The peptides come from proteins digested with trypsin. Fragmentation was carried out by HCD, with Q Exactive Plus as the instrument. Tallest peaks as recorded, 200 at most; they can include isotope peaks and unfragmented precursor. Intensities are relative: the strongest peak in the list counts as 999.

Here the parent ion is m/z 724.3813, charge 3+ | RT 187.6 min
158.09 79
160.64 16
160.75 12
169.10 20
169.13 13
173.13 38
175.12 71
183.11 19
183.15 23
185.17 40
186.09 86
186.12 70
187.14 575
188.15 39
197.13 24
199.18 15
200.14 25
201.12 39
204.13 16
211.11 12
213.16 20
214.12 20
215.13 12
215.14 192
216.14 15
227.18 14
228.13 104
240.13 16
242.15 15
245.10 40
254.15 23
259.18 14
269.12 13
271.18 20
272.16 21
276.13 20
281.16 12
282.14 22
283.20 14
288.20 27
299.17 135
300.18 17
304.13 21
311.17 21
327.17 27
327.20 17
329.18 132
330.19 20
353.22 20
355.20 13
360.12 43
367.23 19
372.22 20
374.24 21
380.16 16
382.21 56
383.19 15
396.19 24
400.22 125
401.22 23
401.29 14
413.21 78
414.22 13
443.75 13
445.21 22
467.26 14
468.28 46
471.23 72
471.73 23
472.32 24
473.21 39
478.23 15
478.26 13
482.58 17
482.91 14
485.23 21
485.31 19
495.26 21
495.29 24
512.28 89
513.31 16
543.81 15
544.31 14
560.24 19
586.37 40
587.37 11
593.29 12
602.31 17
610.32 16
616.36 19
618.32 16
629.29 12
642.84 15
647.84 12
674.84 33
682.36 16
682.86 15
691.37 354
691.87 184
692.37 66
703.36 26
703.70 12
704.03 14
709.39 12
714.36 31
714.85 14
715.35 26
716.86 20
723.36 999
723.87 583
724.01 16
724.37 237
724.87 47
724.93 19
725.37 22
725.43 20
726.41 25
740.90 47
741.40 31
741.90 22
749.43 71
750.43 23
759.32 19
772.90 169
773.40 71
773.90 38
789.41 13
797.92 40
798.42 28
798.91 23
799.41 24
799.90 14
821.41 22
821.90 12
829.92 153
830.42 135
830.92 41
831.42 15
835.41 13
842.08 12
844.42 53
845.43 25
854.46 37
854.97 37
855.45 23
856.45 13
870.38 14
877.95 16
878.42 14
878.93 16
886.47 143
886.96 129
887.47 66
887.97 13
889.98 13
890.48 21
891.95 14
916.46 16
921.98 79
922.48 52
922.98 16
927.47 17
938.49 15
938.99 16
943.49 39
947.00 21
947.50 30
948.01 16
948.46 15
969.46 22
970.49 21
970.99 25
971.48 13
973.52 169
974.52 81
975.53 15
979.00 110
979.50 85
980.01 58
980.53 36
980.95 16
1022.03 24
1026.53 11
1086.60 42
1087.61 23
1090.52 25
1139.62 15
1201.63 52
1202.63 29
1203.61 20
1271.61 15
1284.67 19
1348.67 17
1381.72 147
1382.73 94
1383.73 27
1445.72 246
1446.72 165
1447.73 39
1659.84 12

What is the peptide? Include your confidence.
TLNALNVPM[+15.9949]DISHYNALLR 99%

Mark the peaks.
- y1, 175.12
- y2, 288.20
- y3, 401.29
- y4, 472.32
- y5, 586.37
- y6, 749.43
- y7++, 443.75
- y8, 973.52
- y9, 1086.60
- y9++, 543.81
- y10, 1201.63
- y11, 1348.67
- y11++, 674.84
- y12, 1445.72
- y13++, 772.90
- y14++, 829.92
- y15++, 886.47
- y16++, 921.98
- y17++, 979.00
- b2, 215.14
- b3, 329.18
- b4, 400.22
- b5, 513.31
- b7, 726.41
- y1-NH3, 158.09
- y2-NH3, 271.18
- y8-H2O++, 478.26
- y11-CH4SO, 1284.67
- y11-CH4SO++, 642.84
- y12-CH4SO, 1381.72
- y12-H2O++, 714.36
- y13-CH4SO++, 740.90
- y14-CH4SO++, 797.92
- y14-NH3++, 821.41
- y15-CH4SO++, 854.46
- y15-NH3++, 877.95
- y16-CH4SO++, 889.98
- y17-CH4SO++, 947.00
- y18-H2O++, 1026.53
- b2-H2O, 197.13
- b3-H2O, 311.17
- b4-H2O, 382.21
- b4-NH3, 383.19
- b5-H2O, 495.29
- b6-NH3, 610.32
- b7-NH3, 709.39
- a2, 187.14
- a4, 372.22
- a5, 485.31
- IS-CO internal, 173.13
- IS-H2O internal, 183.11
- NA internal, 186.09
- NV-CO internal, 186.12
- LL-CO internal, 199.18
- LN-CO internal, 200.14
- IS internal, 201.12
- NV internal, 214.12
- LL internal, 227.18
- LN internal, 228.13
- PM[+15.9949] internal, 245.10
- LNA internal, 299.17
- LNV internal, 327.20
- PM[+15.9949]D internal, 360.12
- NALN internal, 413.21
- PM[+15.9949]DI internal, 473.21
- a2 13C, 188.15
- b2 13C, 216.14
- LNA internal 13C, 300.18
- b3 13C, 330.19
- b4 13C, 401.22
- NALN internal 13C, 414.22
- y9++ 13C, 544.31
- y5 13C, 587.37
- y13-CH4SO++ 13C, 741.40
- y13-CH4SO++ 13C2, 741.90
- y6 13C, 750.43
- y13++ 13C, 773.40
- y13++ 13C2, 773.90
- y14-CH4SO++ 13C, 798.42
- y14++ 13C, 830.42
- y14++ 13C2, 830.92
- y14++ 13C3, 831.42
- y15-CH4SO++ 13C, 854.97
- y15++ 13C, 886.96
- y15++ 13C2, 887.47
- y15++ 13C3, 887.97
- y16-CH4SO++ 13C, 890.48
- y16++ 13C, 922.48
- y16++ 13C2, 922.98
- y17-CH4SO++ 13C, 947.50
- y17-CH4SO++ 13C2, 948.01
- y8 13C, 974.52
- y8 13C2, 975.53
- y17++ 13C, 979.50
- y17++ 13C2, 980.01
- y9 13C, 1087.61
- y10 13C, 1202.63
- y12-CH4SO 13C, 1382.73
- y12-CH4SO 13C2, 1383.73
- y12 13C, 1446.72
- y12 13C2, 1447.73

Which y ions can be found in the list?
y1, y2, y3, y4, y5, y6, y7, y8, y9, y10, y11, y12, y13, y14, y15, y16 and y17.

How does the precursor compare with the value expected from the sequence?
theoretical_mz=724.3808; error=+0.7 ppm.